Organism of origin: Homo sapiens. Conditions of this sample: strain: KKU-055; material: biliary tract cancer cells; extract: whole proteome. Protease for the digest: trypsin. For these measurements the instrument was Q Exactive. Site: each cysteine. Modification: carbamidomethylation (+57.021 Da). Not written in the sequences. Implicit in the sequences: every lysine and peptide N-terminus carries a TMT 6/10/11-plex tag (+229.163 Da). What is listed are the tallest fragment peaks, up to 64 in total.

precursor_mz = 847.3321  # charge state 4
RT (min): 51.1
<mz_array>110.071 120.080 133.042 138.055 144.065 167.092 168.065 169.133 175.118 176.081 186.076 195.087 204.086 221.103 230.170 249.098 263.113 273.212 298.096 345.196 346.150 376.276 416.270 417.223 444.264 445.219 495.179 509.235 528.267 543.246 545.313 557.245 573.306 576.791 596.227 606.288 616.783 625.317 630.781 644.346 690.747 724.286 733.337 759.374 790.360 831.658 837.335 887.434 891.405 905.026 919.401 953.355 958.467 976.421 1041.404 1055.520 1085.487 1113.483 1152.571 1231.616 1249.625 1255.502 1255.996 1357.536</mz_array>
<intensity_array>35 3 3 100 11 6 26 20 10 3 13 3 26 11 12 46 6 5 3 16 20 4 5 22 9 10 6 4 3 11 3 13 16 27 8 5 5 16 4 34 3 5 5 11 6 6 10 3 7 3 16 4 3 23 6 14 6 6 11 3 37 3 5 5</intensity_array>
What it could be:
1. DVECGEGHFCHDNQTCCR with an N-glycan of about 876 Da, composition not settled | fairly high, 90%
Observed mass: 3385.299 Da
Interpreted peaks:
110.071,imm H
120.080,imm F
133.042,imm C(cam)
138.055,HexNAc fragment
144.065,HexNAc fragment
167.092,internal GH-CO
168.065,HexNAc-2H2O
175.118,y1
186.076,HexNAc-H2O
195.087,internal GH
204.086,HexNAc
230.170,tag ion
298.096,internal CH
345.196,b1
416.270,a2
444.264,b2
495.179,y3
545.313,a3
557.245,b8(2+)
573.306,b3
596.227,y4
630.781,b9(2+)
690.747,y10-NH3(2+)
724.286,y5
733.337,b4
790.360,b5
837.335,Y0(3+)
891.405,a6
905.026,Y1(3+)
919.401,b6
953.355,y7
976.421,b7
1085.487,a8
1113.483,b8
1255.502,Y0(2+)
1255.996,Y0(2+) 13C